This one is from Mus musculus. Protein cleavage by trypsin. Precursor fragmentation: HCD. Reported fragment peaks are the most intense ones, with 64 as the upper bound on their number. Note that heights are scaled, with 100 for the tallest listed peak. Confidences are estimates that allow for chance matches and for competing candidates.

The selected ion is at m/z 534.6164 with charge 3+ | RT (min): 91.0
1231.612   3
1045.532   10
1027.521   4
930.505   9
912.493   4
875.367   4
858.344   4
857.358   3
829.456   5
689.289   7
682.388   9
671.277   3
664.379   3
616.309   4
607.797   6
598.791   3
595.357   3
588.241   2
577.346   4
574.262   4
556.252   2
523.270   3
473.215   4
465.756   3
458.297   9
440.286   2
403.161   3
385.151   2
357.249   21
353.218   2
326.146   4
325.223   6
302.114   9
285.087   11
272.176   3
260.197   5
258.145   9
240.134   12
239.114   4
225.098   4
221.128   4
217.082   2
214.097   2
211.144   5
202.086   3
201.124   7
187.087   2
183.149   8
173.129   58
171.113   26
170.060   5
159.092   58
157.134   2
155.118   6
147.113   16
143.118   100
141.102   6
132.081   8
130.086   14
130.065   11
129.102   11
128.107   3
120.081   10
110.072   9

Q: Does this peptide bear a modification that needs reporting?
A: No modification to report.

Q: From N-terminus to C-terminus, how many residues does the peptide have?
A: Length: 14 residues.

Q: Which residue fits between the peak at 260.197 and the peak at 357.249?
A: The gap equals 97.052 and corresponds to proline (P), which has a residue mass of 97.053.

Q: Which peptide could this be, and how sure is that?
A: GLSIWDTFSHTPLK (0.99)

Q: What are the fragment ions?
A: 110.07: imm(H) | 120.08: imm(F) | 129.10: y1-H2O | 130.09: y1-NH3 | 143.12: a2 | 147.11: y1 | 159.09: imm(W) | 171.11: b2 | 173.13: int LS-CO | 183.15: int PL-CO | 201.12: int LS | 211.14: int PL | 217.08: int DT | 225.10: int SH | 239.11: int HT | 240.13: b3-H2O | 258.15: b3 | 260.20: y2 | 302.11: int WD | 326.15: int SHT | 353.22: b4-H2O | 357.25: y3 | 385.15: int WDT-H2O | 403.16: int WDT | 440.29: y4-H2O | 458.30: y4 | 465.76: y8^2+ | 473.22: int TFSH | 523.27: y9^2+ | 577.35: y5-H2O | 595.36: y5 | 607.80: y10-NH3^2+ | 616.31: y10^2+ | 664.38: y6-H2O | 682.39: y6 | 829.46: y7 | 912.49: y8-H2O | 930.51: y8 | 1027.52: y9-H2O | 1045.53: y9 | 1231.61: y10

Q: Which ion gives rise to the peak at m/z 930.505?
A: The annotation at m/z 930.505 is y8, which stands for the last 8 residues (TFSHTPLK), charge 1+.

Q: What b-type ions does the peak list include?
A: b2 and b3.